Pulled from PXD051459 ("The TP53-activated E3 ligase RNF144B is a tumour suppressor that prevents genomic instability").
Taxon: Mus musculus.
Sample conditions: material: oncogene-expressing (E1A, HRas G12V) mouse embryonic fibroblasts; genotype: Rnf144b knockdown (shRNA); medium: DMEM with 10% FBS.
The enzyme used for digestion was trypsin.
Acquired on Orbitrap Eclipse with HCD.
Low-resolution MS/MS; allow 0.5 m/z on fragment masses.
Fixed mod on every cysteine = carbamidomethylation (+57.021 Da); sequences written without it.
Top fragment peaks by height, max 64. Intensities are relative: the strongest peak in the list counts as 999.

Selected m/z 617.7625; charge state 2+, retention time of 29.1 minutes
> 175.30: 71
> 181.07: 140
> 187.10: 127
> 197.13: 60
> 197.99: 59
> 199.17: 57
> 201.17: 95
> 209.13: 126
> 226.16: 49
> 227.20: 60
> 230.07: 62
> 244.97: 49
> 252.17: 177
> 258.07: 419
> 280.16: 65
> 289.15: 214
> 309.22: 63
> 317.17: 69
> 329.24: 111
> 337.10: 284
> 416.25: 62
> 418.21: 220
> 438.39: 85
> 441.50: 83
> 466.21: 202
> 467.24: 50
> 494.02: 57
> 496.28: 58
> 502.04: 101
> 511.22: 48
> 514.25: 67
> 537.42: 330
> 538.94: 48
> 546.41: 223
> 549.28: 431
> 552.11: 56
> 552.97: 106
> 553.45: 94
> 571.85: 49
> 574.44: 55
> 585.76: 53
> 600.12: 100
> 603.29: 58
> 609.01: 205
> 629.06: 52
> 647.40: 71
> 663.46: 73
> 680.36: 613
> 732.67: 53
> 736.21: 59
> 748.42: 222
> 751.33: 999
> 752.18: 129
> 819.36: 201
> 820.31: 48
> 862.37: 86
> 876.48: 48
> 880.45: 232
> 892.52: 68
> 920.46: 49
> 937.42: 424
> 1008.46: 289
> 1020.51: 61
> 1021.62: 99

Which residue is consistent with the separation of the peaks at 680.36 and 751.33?
Taking the difference yields 70.97, in agreement with alanine (A), residue mass 71.04.

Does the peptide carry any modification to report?
No modification to report.

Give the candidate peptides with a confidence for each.
EPAGEAMMENR
Certainty: high, 99%

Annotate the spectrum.
175.30,y1
289.15,y2
418.21,y3
549.28,y4
680.36,y5
751.33,y6
880.45,y7
937.42,y8
1008.46,y9
553.45,y10²⁺
227.20,b2
862.37,y7-H2O
920.46,y8-NH3
209.13,b2-H2O
280.16,b3-H2O
337.10,b4-H2O
466.21,b5-H2O
609.01,parent-H2O²⁺
467.24,b5-H2O isotope
752.18,y6 isotope